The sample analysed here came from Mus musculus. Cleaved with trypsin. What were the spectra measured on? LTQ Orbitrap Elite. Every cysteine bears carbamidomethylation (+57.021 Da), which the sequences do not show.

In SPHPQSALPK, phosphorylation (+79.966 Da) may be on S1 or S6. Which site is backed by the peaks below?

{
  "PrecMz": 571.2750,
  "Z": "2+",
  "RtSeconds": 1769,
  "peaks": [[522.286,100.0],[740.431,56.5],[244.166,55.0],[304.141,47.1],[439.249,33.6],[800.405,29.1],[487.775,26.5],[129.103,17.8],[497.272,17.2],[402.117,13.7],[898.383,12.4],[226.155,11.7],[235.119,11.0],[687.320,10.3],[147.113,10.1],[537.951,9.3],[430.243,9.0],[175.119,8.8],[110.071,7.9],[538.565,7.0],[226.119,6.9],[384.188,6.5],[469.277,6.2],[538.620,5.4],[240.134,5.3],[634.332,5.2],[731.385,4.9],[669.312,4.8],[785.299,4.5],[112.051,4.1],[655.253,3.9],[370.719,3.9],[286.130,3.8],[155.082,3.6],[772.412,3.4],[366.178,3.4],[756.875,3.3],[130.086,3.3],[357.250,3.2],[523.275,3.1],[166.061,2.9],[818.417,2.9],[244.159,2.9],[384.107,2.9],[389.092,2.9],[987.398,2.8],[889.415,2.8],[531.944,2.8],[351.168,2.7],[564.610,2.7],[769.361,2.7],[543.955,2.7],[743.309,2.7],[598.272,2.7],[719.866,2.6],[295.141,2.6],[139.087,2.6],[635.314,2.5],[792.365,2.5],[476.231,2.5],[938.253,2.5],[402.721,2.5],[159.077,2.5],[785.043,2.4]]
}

Agreement with y8++ at 439.249, y9++ at 487.775 and y7 at 740.431 is found for S1 but not for S6. The site of modification is S1; the peptide is S(+79.97)PHPQSALPK.

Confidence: high, 99%
Labelled peaks: 110.071 = imm H, 129.103 = y1-H2O, 130.086 = y1-NH3, 147.113 = y1, 159.077 = SA internal, 226.119 = PQ internal, 226.155 = y2-H2O, 235.119 = PH internal, 244.166 = y2, 304.141 = b3-H3PO4, 357.250 = y3, 370.719 = y7++, 384.107 = b3-H2O, 384.188 = PQSA internal, 402.117 = b3, 430.243 = y8-H2O++, 439.249 = y8++, 487.775 = y9++, 497.272 = PQSAL internal, 522.286 = prec-H3PO4++, 687.320 = b7-H3PO4, 740.431 = y7, 785.299 = b7, 800.405 = b8-H3PO4, 898.383 = b8